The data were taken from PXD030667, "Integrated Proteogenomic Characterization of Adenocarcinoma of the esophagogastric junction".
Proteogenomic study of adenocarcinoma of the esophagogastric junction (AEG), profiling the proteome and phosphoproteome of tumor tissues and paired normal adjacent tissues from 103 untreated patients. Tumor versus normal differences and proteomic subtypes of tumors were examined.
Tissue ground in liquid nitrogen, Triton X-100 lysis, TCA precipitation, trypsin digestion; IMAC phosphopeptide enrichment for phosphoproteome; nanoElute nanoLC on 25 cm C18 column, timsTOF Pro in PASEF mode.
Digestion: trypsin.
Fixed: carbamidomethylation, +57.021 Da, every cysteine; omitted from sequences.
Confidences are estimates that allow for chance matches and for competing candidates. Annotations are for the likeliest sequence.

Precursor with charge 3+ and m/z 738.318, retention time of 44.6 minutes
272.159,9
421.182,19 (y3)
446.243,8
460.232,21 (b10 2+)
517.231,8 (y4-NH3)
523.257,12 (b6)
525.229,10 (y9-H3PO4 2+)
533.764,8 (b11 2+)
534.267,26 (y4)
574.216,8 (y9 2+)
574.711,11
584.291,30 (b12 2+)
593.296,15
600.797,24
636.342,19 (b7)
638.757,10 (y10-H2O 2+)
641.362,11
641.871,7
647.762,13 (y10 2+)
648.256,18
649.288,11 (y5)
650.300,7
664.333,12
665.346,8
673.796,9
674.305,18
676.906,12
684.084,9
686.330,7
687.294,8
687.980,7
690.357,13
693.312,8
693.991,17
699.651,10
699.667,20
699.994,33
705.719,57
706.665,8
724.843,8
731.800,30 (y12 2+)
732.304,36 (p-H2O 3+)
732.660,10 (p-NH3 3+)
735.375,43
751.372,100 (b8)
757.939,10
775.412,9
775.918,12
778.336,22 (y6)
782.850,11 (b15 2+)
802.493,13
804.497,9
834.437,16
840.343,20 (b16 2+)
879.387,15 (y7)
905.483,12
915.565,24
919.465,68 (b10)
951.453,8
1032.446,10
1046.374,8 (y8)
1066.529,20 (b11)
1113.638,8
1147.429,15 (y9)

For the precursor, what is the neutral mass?
First m/z − 1.00728, then × 3: 2211.932 Da.

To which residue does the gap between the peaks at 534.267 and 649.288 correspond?
They sit 115.021 apart, and that matches aspartate (D) (residue mass 115.027).

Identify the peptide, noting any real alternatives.
* AHSLGGLDPAFTS[Phospho]TEDLNCK (probable, 95%)

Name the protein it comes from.
Signal-induced proliferation-associated 1-like protein 3 (SIPA1L3, O60292), residues 389 to 408.

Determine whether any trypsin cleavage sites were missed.
The peptide contains none.